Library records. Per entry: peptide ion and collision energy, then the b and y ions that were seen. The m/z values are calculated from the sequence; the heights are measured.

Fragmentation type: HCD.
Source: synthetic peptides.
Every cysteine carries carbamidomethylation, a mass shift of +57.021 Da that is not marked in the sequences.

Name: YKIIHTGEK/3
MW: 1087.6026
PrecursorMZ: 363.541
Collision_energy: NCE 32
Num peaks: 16
147.11 89 y1
276.16 16 y2
286.15 51 y5²⁺
292.17 18 b2
328.20 5 b5²⁺
333.18 48 y3
342.69 13 y6²⁺
399.23 11 y7²⁺
405.25 11 b3
407.23 4 b7²⁺
434.22 100 y4
463.28 8 y8²⁺
571.28 81 y5
655.39 3 b5
684.37 47 y6
797.45 19 y7

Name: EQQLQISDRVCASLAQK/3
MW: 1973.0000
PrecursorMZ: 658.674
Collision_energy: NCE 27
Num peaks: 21
147.11 8 y1
258.11 13 b2
275.17 5 y2
346.21 5 y3
386.17 7 b3
459.29 1 y4
499.25 3 b4
516.78 6 y9²⁺
546.32 3 y5
574.30 15 y10²⁺
617.36 3 y6
617.81 89 y11²⁺
674.36 90 y12²⁺
738.39 100 y13²⁺
777.39 12 y7
794.93 60 y14²⁺
858.96 54 y15²⁺
876.46 2 y8
914.45 3 b16²⁺
1032.56 1 y9
1234.62 1 y11

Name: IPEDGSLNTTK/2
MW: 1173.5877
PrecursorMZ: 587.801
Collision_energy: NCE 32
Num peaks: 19
147.11 3 y1
211.14 4 b2
248.16 2 y2
340.19 1 b3
349.21 2 y3
455.21 1 b4
463.25 3 y4
512.24 1 b5
531.26 100 y10²⁺
576.34 2 y5
599.27 1 b6
663.37 2 y6
712.35 1 b7
720.39 8 y7
826.39 1 b8
835.42 21 y8
927.44 1 b9
964.46 21 y9
1061.51 13 y10

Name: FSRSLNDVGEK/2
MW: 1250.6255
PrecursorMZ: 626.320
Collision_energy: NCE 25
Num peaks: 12
147.11 34 y1
276.16 9 y2
333.18 32 y3
391.21 5 b3
432.25 88 y4
552.79 6 y10²⁺
591.32 5 b5
820.39 100 b7
861.43 8 y8
919.46 22 b8
976.48 19 b9
1105.53 42 b10

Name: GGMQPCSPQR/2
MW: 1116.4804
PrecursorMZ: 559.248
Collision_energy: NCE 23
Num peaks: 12
175.12 3 y1
246.09 14 b3
372.68 7 y6²⁺
374.15 30 b4
400.23 5 y3
436.71 11 y7²⁺
471.20 1 b5
487.26 4 y4
631.23 1 b6
647.29 3 y5
744.35 100 y6
872.40 6 y7